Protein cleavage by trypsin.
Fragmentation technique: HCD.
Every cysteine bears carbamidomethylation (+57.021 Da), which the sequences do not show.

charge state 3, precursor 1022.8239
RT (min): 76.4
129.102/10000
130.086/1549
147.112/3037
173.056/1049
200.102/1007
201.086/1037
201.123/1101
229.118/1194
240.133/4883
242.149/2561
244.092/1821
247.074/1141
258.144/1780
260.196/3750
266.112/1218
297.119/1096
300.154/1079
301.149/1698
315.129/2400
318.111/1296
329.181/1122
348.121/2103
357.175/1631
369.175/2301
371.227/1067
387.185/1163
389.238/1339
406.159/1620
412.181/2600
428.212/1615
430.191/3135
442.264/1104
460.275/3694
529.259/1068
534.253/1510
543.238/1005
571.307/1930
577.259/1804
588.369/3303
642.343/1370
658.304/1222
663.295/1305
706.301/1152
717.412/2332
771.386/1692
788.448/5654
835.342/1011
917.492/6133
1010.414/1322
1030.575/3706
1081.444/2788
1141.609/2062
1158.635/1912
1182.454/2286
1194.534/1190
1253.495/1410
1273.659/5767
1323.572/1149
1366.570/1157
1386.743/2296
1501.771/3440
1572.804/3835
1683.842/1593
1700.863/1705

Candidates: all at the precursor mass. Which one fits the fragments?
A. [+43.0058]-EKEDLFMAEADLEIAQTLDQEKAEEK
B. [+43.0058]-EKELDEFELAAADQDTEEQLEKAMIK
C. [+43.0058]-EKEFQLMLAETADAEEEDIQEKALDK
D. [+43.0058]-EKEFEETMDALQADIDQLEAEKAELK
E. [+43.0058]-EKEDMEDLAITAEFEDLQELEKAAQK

D. The b and y ion matches total 5 for A, 6 for B, 5 for C, 24 for D and 4 for E.

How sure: very high
Ions assigned:
| m/z | ion |
|---|---|
| 147.112 | y1 |
| 260.196 | y2 |
| 389.238 | y3 |
| 460.275 | y4 |
| 588.369 | y5 |
| 717.412 | y6 |
| 788.448 | y7 |
| 917.492 | y8 |
| 1030.575 | y9 |
| 1158.635 | y10 |
| 1273.659 | y11 |
| 1386.743 | y12 |
| 1501.771 | y13 |
| 1572.804 | y14 |
| 1700.863 | y15 |
| 173.056 | b1 |
| 301.149 | b2 |
| 430.191 | b3 |
| 577.259 | b4 |
| 706.301 | b5 |
| 835.342 | b6 |
| 1182.454 | b9 |
| 1253.495 | b10 |
| 1366.570 | b11 |
| 129.102 | y1-H2O |
| 130.086 | y1-NH3 |
| 371.227 | y3-H2O |
| 442.264 | y4-H2O |
| 1141.609 | y10-NH3 |
| 571.307 | y10-NH3++ |
| 1683.842 | y15-NH3 |
| 412.181 | b3-H2O |
| 200.102 | internal-QA |
| 201.086 | internal-EA |
| 201.123 | internal-DI-CO |
| 229.118 | internal-DI |
| 240.133 | internal-KE-H2O |
| 242.149 | internal-LQ |
| 244.092 | internal-DQ |
| 247.074 | internal-MD |
| 258.144 | internal-KE |
| 300.154 | internal-DAL |
| 315.129 | internal-QAD |
| 318.111 | internal-MDA |
| 329.181 | internal-AEK |
| 348.121 | internal-TMD |
| 357.175 | internal-IDQ |
| 406.159 | internal-EFE |
| 428.212 | internal-DALQ |
| 534.253 | internal-KEFE |